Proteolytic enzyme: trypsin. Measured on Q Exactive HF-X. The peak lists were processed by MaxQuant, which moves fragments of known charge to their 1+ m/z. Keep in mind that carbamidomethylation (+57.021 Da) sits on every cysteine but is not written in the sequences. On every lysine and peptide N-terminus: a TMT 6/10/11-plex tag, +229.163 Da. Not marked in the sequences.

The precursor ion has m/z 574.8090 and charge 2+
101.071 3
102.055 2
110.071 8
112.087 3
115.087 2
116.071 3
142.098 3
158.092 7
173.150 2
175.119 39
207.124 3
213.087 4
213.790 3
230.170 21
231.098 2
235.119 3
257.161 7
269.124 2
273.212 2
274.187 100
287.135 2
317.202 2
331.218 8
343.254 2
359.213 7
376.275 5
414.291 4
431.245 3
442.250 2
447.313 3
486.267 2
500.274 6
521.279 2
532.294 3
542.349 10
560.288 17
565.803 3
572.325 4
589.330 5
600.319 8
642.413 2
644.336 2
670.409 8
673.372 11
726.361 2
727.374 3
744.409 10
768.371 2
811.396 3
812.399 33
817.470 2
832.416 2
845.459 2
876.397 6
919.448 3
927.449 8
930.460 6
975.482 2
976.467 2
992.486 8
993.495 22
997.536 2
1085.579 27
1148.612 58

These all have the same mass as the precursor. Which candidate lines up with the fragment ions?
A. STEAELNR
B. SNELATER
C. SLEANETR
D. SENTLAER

B; SNELATER.

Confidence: confident
Annotation: 102.055 [imm. E], 112.087 [imm. R-NH3], 158.092 [y1-NH3], 175.119 [y1], 230.170 [intact tag], 287.135 [y2-NH3], 317.202 [b1], 431.245 [b2], 532.294 [a3], 560.288 [b3], 565.803 [precursor-H2O²⁺], 589.330 [y5], 673.372 [b4], 744.409 [b5], 832.416 [y7], 845.459 [b6], 1148.612 [precursor]